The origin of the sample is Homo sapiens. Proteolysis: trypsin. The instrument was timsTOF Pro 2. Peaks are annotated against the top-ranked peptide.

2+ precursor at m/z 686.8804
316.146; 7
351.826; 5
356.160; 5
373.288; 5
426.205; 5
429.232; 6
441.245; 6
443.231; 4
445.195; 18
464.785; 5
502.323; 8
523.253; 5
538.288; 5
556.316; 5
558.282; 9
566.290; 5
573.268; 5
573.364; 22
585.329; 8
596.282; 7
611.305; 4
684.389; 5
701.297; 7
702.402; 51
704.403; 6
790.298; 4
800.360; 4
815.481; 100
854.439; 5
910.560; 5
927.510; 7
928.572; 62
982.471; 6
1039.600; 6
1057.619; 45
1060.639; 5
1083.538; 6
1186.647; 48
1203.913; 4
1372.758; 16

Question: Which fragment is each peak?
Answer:
- y3, 373.288
- y4, 502.323
- y5, 573.364
- y6, 702.402
- y7, 815.481
- y8, 928.572
- y8²⁺, 464.785
- y9, 1057.619
- y10, 1186.647
- b3, 316.146
- b4, 445.195
- b5, 558.282
- y6-H2O, 684.389
- y8-H2O, 910.560
- y9-H2O, 1039.600
- y10-NH3²⁺, 585.329
- b9-H2O, 982.471
- precursor, 1372.758

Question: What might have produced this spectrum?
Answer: SVEELLEAELLK
Reliability: almost certain
Alternatives: none in contention